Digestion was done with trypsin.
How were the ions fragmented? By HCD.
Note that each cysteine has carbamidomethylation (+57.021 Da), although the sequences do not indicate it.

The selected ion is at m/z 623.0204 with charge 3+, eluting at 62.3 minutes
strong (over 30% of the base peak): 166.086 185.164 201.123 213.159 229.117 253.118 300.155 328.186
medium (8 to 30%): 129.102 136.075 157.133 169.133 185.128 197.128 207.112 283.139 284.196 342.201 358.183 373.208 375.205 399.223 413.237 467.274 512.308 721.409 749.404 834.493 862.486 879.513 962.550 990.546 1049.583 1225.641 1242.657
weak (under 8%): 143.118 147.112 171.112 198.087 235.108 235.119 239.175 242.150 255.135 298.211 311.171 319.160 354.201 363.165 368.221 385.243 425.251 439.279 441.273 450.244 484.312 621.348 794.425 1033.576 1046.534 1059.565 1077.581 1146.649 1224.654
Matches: {"VLDLAIPVNRPGQLQSF": "very weak", "VLDLAIPVNRPGQIQSF": "very weak", "VLDLALPVNRPGQLQSF": "very weak"}
The I/L forms fit the peaks equally well.
What each peak is, assuming the first: {"y1": 166.086, "y2": 253.118, "y9": 1046.534, "y11": 1242.657, "b2": 213.159, "b3": 328.186, "b4": 441.273, "b5": 512.308, "y2-H2O": 235.108, "y3-H2O": 363.165, "y11-H2O": 1224.654, "a2": 185.164, "a5": 484.312, "PGQ internal": 283.139, "LAI internal": 298.211, "DLA internal": 300.155, "PVN internal": 311.171, "LDL internal": 342.201, "LDLA internal": 413.237, "PVNR internal": 467.274, "PVNRPG internal": 621.348}